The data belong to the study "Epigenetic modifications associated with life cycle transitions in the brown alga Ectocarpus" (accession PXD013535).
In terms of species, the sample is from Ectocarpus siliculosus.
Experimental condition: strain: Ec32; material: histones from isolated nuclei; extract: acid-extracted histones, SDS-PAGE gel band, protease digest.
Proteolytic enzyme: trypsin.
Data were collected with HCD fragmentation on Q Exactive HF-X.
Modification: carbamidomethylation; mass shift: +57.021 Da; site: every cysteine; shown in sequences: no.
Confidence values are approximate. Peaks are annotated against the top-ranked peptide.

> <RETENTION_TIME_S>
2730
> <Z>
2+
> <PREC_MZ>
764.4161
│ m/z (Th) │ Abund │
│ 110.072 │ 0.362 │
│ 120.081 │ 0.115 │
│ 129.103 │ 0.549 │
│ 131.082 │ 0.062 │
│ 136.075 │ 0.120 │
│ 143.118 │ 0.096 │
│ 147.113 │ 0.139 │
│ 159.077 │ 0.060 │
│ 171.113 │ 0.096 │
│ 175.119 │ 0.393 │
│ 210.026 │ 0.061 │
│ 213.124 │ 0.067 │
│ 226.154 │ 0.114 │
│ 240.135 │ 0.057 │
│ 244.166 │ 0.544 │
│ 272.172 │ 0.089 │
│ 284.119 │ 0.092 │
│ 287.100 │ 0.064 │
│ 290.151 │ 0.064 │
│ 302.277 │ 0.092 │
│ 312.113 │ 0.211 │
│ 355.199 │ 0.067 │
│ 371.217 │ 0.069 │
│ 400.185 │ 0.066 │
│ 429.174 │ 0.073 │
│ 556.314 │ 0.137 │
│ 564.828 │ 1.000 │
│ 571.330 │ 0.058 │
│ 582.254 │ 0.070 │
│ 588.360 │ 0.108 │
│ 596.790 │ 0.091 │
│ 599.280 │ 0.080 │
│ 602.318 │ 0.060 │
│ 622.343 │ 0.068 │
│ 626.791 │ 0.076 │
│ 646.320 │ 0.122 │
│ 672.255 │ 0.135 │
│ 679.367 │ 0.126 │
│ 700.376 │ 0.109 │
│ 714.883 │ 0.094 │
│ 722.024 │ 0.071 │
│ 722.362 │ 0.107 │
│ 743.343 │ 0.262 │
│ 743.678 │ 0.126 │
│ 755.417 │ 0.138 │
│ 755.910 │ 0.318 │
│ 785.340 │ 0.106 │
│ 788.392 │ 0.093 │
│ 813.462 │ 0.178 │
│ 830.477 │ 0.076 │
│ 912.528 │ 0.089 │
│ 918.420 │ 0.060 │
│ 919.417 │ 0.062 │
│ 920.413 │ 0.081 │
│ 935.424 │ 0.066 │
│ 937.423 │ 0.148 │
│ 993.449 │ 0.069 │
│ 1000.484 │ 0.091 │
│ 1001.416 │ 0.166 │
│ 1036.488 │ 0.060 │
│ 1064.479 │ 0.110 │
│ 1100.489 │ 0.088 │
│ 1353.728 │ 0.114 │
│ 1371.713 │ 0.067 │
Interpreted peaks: {"564.828": "y10++", "175.119": "y1", "755.910": "p-NH3++", "813.462": "y7-NH3", "755.417": "p-H2O++", "556.314": "y10-NH3++", "679.367": "y12++", "1353.728": "b13", "700.376": "y6-NH3", "588.360": "y5", "143.118": "a2", "171.113": "b2", "714.883": "y13++", "912.528": "y8-NH3", "599.280": "b6", "830.477": "y7", "429.174": "internal ANDQ", "582.254": "b6-NH3", "371.217": "y3-NH3", "622.343": "y11++", "400.185": "b4", "571.330": "y5-NH3"}
Best match: VANDQAVLESIGRR
Conf.: 99%
Modifications: none
Elemental formula: C63H110N22O22
Error: +0.7 ppm
Share of listed intensity explained: 40%
Bonds covered: 8 of 13
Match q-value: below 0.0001
Source protein: Thylakoid lumen 15.0 kDa protein (oec?, D8LD75)
Neutral mass: 1526.818 Da